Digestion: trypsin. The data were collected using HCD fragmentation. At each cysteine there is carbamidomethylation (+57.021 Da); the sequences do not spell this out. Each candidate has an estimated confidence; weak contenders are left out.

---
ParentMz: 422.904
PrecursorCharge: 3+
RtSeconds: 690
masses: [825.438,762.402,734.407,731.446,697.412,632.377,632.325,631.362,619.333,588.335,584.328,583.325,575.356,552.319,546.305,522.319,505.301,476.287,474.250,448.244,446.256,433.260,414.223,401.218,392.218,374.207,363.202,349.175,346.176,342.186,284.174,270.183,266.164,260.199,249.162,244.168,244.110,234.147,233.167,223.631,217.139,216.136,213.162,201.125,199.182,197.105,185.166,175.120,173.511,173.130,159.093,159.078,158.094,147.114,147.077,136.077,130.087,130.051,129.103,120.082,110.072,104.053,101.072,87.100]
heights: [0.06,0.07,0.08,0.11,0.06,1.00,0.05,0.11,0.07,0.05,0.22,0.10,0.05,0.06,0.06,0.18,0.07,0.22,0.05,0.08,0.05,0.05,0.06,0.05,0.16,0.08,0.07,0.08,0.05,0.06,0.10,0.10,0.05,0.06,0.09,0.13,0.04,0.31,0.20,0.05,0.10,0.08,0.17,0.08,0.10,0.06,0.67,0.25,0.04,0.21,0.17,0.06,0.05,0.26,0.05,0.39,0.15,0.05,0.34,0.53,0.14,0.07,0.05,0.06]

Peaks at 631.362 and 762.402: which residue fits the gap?
Observed difference: 131.040. Matching residue: methionine (M). Residue mass: 131.040.

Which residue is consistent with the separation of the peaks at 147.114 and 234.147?
Gap of 87.033 observed, consistent with residue mass 87.032 for serine (S).

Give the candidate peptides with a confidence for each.
YIRPTMIGTSK (confidence 99%)

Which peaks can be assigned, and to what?
136.08 is Imm-Y, 129.10 is y1-18, 234.15 is y2, 147.11 is y1, 392.22 is y4, 130.09 is y1-17, 631.36 is b5, 249.16 is a2, 216.14 is y2-18, 734.41 is a6, 374.21 is y4-18, 104.05 is Imm-M, 505.30 is y5, 762.40 is b6, 552.32 is y10^2, 433.26 is b3